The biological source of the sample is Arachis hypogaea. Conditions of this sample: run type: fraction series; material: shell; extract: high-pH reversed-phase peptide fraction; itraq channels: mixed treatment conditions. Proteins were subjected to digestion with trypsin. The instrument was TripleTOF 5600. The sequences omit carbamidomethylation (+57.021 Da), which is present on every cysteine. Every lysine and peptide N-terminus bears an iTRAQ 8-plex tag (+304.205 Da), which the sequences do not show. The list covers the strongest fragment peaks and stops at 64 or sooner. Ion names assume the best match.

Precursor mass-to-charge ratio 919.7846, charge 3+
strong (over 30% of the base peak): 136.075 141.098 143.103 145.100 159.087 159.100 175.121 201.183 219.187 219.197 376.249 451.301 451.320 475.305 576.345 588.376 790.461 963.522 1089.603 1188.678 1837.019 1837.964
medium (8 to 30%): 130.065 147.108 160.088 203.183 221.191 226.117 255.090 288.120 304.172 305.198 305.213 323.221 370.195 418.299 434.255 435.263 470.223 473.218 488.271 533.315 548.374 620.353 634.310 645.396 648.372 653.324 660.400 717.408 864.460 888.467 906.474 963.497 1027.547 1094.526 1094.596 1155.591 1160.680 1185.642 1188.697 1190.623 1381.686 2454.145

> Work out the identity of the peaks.
* 451.32 = y1
* 588.38 = y2
* 717.41 = y3
* 1027.55 = y5
* 1190.62 = y6
* 376.25 = b1
* 906.47 = b6
* 963.50 = b7
* 1094.53 = b8
* 645.40 = b4-H2O
* 888.47 = b6-H2O
* 548.37 = a3
* 288.12 = int(TAD)
* 136.08 = Imm-Y
* 305.21 = cleaved tag

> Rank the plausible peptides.
AVTSQDGMTADWYYFEHK
How sure: 99%
Could also be: nothing close

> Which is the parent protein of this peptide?
GMP synthase [glutamine-hydrolyzing] (Ahy_B03g064138, A0A444ZZ58), residues 483 to 500; the same sequence is also encoded elsewhere (other genes: 1).

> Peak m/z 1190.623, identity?
The peak at m/z 1190.623 is y6: the last 6 residues (YYFEHK), charge 1+.